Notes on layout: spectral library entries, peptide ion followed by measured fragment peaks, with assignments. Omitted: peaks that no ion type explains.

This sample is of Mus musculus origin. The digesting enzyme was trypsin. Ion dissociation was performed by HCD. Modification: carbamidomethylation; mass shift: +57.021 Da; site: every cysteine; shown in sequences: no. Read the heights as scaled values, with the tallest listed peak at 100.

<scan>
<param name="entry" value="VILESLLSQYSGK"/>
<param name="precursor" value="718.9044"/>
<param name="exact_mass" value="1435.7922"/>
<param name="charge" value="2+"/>
<mz>101.071 102.055 129.102 130.086 136.075 147.113 185.165 204.134 213.159 291.167 312.154 326.244 330.166 454.227 524.304 565.262 582.287 669.320 782.404 895.488 982.516 1093.558 1111.558 1224.647</mz>
<y>8 7 35 16 42 28 100 15 83 13 9 16 8 25 8 6 11 40 38 16 46 9 32 38</y>
<ann>"imm Q" "imm E" "y1-H2O" "y1-NH3" "imm Y" "y1" "a2" "y2" "b2" "y3" "int LES-H2O" "b3" "int LES" "y4" "b5-H2O" "y5-NH3" "y5" "y6" "y7" "y8" "y9" "y10-H2O" "y10" "y11"</ann>
</scan>
Chance of being right: 99%

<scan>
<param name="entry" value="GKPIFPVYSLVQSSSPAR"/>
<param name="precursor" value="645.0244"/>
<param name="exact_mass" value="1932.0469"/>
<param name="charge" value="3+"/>
<mz>136.076 169.095 175.119 186.124 272.168 326.177 343.206 357.681 360.189 430.242 517.273 586.292 604.305 715.338 732.362 831.432 971.539 972.505 989.533 1031.535 1102.624</mz>
<y>49 9 39 16 11 9 18 15 8 15 34 6 86 18 100 32 14 8 16 7 22</y>
<ann>"imm Y" "b2-NH3" "y1" "b2" "b5^2" "y3-NH3" "y3" "y7-H2O^2" "int PVY" "y4" "y5" "y6-H2O" "y6" "y7-NH3" "y7" "y8" "b9-H2O" "b9-NH3" "b9" "y10" "b10"</ann>
</scan>
Chance of being right: 99%

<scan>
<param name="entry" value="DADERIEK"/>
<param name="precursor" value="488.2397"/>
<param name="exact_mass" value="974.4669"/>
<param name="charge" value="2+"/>
<mz>84.045 84.081 86.097 88.040 101.108 102.055 112.087 129.102 130.086 147.113 159.076 187.071 258.146 276.159 302.098 337.695 395.209 430.725 545.343 587.243 674.385 789.413</mz>
<y>11 68 24 7 7 14 6 100 44 72 69 27 10 5 11 24 10 26 8 7 8 19</y>
<ann>"imm E-H2O" "imm K-NH3" "imm L/I" "a1" "imm K" "imm E" "imm R-NH3" "y1-H2O" "y1-NH3" "y1" "a2" "b2" "y2-H2O" "y2" "b3" "y5^2" "y6^2" "y7^2" "y4" "b5" "y5" "y6"</ann>
</scan>
Chance of being right: 99%